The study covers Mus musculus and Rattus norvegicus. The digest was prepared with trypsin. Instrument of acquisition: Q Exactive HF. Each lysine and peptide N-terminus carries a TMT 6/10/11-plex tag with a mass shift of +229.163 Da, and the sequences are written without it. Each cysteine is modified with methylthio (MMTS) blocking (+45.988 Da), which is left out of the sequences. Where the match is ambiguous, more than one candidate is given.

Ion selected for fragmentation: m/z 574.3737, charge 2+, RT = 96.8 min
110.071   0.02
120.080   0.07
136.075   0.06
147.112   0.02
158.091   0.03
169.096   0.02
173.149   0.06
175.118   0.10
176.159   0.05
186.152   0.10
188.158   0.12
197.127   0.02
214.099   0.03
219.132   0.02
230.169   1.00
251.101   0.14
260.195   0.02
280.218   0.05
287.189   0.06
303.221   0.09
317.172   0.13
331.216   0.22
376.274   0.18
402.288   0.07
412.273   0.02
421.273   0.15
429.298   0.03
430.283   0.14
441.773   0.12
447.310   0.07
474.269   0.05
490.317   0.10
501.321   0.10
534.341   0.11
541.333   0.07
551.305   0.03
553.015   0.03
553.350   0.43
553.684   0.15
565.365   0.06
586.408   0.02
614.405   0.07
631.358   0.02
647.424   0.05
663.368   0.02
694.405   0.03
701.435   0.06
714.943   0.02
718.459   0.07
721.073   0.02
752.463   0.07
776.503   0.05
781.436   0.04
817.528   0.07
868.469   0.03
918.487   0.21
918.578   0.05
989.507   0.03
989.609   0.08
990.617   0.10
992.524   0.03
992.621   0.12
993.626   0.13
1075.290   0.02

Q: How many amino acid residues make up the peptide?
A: Residue count: 7.

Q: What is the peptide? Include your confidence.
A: TVALSAK
Est. probability: 99%
Runners-up: none in contention

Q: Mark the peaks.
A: 230.169 is cleaved tag; 331.216 is b1; 376.274 is y1; 430.283 is b2; 534.341 is y3; 501.321 is b3; 303.221 is a1; 402.288 is a2; 817.528 is y6; 447.310 is y2; 614.405 is b4; 718.459 is y5; 701.435 is b5; 565.365 is precursor-H2O²⁺; 647.424 is y4; 429.298 is y2-H2O; 412.273 is b2-H2O; 586.408 is a4

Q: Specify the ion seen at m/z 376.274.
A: Peak at m/z 376.274, assigned y1: the last residue (K), charge 1+.

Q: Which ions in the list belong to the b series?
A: b1, b2, b3, b4 and b5.